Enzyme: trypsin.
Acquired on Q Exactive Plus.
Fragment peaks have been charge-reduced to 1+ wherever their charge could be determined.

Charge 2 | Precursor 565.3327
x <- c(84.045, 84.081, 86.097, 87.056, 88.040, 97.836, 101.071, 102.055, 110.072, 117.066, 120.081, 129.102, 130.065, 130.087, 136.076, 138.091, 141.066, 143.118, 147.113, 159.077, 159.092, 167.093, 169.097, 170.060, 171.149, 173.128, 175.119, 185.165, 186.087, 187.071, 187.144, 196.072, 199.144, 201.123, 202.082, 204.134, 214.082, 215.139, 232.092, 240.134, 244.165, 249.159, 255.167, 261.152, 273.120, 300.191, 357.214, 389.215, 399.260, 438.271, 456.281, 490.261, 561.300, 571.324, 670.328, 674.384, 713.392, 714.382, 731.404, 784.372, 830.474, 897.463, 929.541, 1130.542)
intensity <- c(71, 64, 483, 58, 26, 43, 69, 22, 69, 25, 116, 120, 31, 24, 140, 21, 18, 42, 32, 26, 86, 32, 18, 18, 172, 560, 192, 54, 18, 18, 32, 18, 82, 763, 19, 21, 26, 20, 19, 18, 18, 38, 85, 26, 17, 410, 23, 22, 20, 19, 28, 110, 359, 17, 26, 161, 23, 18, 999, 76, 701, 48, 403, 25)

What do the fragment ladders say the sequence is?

Precursor m/z = 565.3327, charge = 2+, neutral mass = 1128.651 Da.

y series, read from the C-terminus, beginning at water plus a proton (19.018):
y1 175.119: +156.101 = R
y3 389.215: +214.096 = tentatively D + V, order unknown
y4 490.261: +101.046 = T
y5 561.300: +71.039 = A
y6 674.384: +113.084 = L/I
y7 731.404: +57.020 = G
y8 830.474: +99.070 = V
y9 929.541: +99.067 = V
Last y ion to whole peptide (MH+): 200.12 = tentatively L/I + S, or T + V, order unknown

b series from the N-terminal end, starting value H+ (1.007):
b2 201.123: +200.116 = tentatively L/I + S, or T + V, order unknown
b3 300.191: +99.068 = V
b4 399.260: +99.069 = V
b5 456.281: +57.021 = G

That gives [200.116 Da]VVGLAT[214.096 Da]R; these steps do not settle the rest. I and L are not distinguished.

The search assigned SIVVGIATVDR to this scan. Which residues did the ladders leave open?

Gap 200.116 -> SI (200.116)
Gap 214.096 -> VD (214.095)
Calculated mass 1128.650 Da; observed 1128.651 Da.

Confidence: near certain
Marked peaks:
86.10 → immonium L/I
88.04 → immonium D
171.15 → internal VV-CO
173.13 → a2
175.12 → y1
199.14 → internal VV
201.12 → b2
273.12 → y2-NH3
300.19 → b3
389.22 → y3
399.26 → b4
438.27 → b5-H2O
456.28 → b5
490.26 → y4
561.30 → y5
674.38 → y6
713.39 → y7-H2O
714.38 → y7-NH3
731.40 → y7
830.47 → y8
929.54 → y9